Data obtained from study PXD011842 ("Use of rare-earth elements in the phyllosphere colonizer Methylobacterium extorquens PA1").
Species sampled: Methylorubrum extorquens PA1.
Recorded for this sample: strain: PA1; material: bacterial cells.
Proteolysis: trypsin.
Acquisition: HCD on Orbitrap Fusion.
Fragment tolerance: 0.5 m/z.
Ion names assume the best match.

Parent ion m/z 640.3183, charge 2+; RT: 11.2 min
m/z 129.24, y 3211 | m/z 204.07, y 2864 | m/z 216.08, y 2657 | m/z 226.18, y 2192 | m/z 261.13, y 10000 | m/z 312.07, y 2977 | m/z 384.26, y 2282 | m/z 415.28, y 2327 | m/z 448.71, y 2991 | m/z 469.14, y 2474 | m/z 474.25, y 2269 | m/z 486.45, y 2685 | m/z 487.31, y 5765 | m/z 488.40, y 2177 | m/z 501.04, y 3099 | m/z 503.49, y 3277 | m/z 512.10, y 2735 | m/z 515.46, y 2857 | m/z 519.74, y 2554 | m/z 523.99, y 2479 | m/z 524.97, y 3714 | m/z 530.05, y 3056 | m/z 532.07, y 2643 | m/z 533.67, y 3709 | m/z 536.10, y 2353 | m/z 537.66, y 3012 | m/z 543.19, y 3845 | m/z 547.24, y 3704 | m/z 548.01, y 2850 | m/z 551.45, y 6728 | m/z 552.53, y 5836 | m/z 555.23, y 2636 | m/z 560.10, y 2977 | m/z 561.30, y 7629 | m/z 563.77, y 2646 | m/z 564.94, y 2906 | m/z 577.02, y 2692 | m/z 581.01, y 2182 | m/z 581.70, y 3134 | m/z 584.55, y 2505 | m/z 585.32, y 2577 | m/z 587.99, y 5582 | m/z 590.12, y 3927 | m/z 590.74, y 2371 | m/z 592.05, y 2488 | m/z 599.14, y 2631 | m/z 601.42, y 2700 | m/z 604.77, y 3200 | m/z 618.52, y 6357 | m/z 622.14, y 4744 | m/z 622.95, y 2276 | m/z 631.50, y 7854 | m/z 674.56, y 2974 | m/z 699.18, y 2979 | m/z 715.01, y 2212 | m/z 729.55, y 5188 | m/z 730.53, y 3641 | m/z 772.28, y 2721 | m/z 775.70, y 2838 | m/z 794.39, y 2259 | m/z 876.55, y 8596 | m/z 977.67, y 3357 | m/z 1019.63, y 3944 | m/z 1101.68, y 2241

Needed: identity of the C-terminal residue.
That is lysine (K).

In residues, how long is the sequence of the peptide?
Peptide length = 13 residues.

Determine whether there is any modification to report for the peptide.
No, none to report.

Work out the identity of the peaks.
- y1-H2O, 129.24
- b3, 216.08
- y5, 487.31
- y5+i, 488.40
- b6, 551.45
- y12^2, 590.12
- y6, 601.42
- parent-H2O^2, 631.50
- y7, 729.55
- y8, 876.55
- y9, 977.67
- b10, 1019.63

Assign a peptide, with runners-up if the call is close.
TGGSTFKNPEGGK (0.99)

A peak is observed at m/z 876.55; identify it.
That peak, m/z 876.55, is y8: the last 8 residues (FKNPEGGK), charge 1+.